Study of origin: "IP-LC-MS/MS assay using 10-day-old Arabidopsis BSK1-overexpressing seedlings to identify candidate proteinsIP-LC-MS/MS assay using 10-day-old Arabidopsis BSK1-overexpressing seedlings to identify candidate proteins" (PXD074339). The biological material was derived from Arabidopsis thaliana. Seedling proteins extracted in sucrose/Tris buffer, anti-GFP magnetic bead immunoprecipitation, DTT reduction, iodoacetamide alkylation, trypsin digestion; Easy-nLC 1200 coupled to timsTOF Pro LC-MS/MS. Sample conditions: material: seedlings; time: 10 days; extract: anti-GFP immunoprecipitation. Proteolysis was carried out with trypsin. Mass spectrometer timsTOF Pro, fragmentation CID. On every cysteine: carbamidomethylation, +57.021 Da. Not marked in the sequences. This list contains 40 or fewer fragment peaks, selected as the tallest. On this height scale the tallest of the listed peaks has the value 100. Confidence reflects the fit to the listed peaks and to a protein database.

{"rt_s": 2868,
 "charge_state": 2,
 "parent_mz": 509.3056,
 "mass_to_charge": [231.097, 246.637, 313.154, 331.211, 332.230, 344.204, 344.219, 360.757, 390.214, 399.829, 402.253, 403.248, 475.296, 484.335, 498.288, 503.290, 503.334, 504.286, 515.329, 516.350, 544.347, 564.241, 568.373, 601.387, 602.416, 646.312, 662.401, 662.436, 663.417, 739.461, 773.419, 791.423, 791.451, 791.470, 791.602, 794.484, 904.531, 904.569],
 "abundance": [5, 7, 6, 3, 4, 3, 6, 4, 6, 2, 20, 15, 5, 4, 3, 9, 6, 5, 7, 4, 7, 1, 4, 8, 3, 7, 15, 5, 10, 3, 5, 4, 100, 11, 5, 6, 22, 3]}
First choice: ILEFIAVGR
Probability correct: 0.99
Molecular formula: C48H80N12O12
Theoretical neutral mass: 1016.6019 Da
Precursor error: -5.1 ppm
Cleavages seen: 6 of 8
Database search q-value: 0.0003
Precursor neutral mass: 1016.597 Da
Stretches of unproven order: V7-R9
Explained peaks: 331.211 is y3; 402.253 is y4; 515.329 is y5; 662.401 is y6; 791.451 is y7; 904.531 is y8; 503.290 is b4; 475.296 is a4